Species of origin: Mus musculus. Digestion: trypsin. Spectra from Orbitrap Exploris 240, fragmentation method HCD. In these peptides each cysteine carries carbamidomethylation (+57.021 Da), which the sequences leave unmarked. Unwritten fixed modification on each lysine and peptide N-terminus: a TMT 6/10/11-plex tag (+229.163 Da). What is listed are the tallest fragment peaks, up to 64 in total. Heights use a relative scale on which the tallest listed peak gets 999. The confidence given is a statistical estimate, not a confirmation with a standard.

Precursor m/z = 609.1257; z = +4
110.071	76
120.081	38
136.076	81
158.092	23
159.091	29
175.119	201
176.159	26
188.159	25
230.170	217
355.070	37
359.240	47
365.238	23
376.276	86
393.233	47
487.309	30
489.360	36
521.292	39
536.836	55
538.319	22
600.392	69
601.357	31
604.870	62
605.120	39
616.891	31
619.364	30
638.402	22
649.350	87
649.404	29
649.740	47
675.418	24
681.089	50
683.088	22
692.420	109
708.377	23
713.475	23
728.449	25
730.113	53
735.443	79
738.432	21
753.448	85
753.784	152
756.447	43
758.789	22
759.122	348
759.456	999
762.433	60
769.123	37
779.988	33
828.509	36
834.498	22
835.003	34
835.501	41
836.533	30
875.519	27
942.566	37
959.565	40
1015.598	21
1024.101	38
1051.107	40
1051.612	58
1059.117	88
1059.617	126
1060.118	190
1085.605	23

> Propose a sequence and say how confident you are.
YQQLIKENLKEIAR (prob. 0.99)

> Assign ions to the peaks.
136.08 is immonium Y, 158.09 is y1-NH3, 175.12 is y1, 230.17 is intact tag, 359.24 is y3, 365.24 is a1, 393.23 is b1, 521.29 is b2, 536.84 is y7++, 600.39 is int(IKE), 601.36 is y8++, 604.87 is precursor-NH3++++, 605.12 is precursor-NH3++++ iso1, 616.89 is b6++, 638.40 is y12+++, 649.35 is b3, 649.40 is b10+++, 649.74 is b10+++ iso1, 681.09 is y13+++, 692.42 is b11+++, 713.48 is int(LIKE), 730.11 is b12+++, 738.43 is b8++, 762.43 is b4, 779.99 is y9++, 828.51 is y5-NH3, 836.53 is y10++, 875.52 is b5

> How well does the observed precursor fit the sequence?
The theoretical value, m/z 609.1254, yields a relative error of +0.5 ppm.

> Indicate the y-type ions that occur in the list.
y1, y3, y7, y8, y9, y10, y12 and y13.

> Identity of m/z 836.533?
Peak at m/z 836.533, assigned y10++: the last 10 residues (IKENLKEIAR), charge 2+.

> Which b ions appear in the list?
b1, b2, b3, b4, b5, b6, b8, b10, b11 and b12.